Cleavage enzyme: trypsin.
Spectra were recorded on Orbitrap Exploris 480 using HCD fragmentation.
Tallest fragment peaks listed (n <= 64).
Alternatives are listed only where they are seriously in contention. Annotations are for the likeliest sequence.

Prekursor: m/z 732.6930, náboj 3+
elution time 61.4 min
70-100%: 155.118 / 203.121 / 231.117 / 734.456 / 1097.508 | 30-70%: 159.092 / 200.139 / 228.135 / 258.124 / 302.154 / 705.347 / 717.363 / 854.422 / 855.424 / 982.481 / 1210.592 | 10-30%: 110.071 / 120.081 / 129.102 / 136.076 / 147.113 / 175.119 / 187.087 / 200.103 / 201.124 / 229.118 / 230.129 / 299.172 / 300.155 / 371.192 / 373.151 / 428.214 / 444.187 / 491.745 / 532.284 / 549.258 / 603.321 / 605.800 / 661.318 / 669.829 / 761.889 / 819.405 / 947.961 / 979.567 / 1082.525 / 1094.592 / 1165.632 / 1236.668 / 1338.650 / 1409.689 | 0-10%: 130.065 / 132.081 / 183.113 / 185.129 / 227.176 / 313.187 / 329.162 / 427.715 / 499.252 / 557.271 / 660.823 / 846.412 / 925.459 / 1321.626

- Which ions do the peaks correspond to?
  {"175.119": "y_1 +R", "532.284": "y_5", "603.321": "y_6 +A", "717.363": "y_7 +N", "854.422": "y_8 +H", "427.715": "y_8²⁺", "925.459": "y_9 +A", "982.481": "y_10 +G", "491.745": "y_10²⁺", "1097.508": "y_11 +D", "549.258": "y_11²⁺", "1210.592": "y_12 +I", "605.800": "y_12²⁺", "1338.650": "y_13 +Q", "669.829": "y_13²⁺", "1409.689": "y_14 +A", "705.347": "y_14²⁺", "761.889": "y_15²⁺ +I", "819.405": "y_16²⁺ +D", "947.961": "y_18²⁺ +WA", "231.117": "b_2 +VM", "302.154": "b_3 +A", "1321.626": "y_13-NH3", "660.823": "y_13-H2O²⁺", "661.318": "y_13-NH3²⁺", "846.412": "y_17-NH3²⁺", "1082.525": "b_10-NH3", "203.121": "a_2", "185.129": "internal-IA", "200.103": "internal-AQ", "201.124": "internal-DI-CO", "229.118": "internal-DI", "230.129": "internal-AW-CO", "258.124": "internal-AW", "300.155": "internal-ADI", "313.187": "internal-IAQ", "329.162": "internal-AWA", "371.192": "internal-ADIA", "373.151": "internal-WAD", "428.214": "internal-DIAQ", "444.187": "internal-AWAD", "110.071": "Imm-H", "159.092": "Imm-W"}

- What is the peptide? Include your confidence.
  * VMAWADIAQIDGAHNANATAR (prob. 99%)

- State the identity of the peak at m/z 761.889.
  m/z 761.889 represents y_15²⁺, namely the last 15 residues (IAQIDGAHNANATAR), charge 2+.

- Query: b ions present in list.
  b2 and b3.

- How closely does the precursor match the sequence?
  The calculated m/z equals 732.6920; accordingly, the error equals +1.4 ppm.

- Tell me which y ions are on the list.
  y1, y5, y6, y7, y8, y9, y10, y11, y12, y13, y14, y15, y16 and y18.